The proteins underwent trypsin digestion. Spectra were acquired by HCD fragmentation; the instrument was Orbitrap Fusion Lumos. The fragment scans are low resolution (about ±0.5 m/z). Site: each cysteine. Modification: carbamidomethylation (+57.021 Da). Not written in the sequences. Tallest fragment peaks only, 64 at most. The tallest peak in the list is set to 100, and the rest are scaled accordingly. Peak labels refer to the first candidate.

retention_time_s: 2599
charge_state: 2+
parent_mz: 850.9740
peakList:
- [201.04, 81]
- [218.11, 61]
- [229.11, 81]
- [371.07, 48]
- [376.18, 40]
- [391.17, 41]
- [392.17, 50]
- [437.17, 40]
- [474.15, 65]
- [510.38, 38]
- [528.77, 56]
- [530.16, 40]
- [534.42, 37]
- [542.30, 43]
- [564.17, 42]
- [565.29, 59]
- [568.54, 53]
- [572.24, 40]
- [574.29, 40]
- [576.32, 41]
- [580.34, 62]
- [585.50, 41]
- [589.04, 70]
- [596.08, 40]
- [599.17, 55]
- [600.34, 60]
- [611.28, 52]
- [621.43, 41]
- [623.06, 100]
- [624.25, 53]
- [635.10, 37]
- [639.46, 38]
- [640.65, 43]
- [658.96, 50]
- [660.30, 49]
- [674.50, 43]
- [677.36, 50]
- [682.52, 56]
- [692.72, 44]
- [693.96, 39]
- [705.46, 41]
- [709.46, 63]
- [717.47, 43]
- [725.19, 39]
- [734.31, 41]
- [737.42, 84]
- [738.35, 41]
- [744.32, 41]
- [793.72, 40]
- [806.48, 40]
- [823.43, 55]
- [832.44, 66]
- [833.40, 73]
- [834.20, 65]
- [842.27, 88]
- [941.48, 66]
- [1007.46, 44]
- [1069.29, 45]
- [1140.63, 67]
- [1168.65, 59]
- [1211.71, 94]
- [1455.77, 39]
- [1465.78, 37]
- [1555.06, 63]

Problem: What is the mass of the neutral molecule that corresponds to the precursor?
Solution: Applying (m/z − 1.00728) × 2 yields 1699.933 Da.

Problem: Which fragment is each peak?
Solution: 218.11: y2 +AK | 623.06: y11++ | 793.72: y14++ +ILD | 229.11: b2 +DI | 572.24: b5 +LDD | 1168.65: b10 | 201.04: a2 | 842.27: precursor-H2O++

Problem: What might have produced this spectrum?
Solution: DILDDLVRVETLTAK - fairly high, 95%